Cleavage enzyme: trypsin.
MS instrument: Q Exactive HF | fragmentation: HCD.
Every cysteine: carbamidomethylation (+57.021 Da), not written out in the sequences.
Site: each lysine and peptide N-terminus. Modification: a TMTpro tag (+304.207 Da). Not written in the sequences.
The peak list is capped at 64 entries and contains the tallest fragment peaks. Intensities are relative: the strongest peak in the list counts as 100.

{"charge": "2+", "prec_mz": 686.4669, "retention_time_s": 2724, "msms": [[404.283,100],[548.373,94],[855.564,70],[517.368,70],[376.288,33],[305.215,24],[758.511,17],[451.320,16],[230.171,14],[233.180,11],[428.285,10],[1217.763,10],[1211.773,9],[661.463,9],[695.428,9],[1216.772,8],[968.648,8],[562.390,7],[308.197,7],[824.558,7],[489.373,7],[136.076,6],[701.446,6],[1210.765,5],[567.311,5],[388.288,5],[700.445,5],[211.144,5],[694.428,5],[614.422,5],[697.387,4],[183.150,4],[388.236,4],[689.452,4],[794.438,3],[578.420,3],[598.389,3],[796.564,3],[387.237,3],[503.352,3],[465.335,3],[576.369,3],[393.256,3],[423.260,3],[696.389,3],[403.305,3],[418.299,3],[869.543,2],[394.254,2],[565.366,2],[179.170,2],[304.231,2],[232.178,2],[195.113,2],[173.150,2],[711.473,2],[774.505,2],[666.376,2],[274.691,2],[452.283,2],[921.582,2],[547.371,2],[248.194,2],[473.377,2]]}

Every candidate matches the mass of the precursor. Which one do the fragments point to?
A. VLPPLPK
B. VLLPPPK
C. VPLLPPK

Answer: A
Matched b and y fragment ions: 12 for A, 8 for B and 7 for C.

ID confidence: strong, 95%
Assigned peaks: 404.283 [b1], 548.373 [y2], 855.564 [y5], 517.368 [b2], 376.288 [a1], 305.215 [cleaved tag], 758.511 [y4], 451.320 [y1], 428.285 [y5(2+)], 661.463 [y3], 968.648 [y6], 308.197 [internal LPP], 824.558 [b5], 489.373 [a2], 211.144 [internal LP], 614.422 [b3], 183.150 [internal LP-28], 796.564 [a5], 195.113 [internal PP], 711.473 [b4]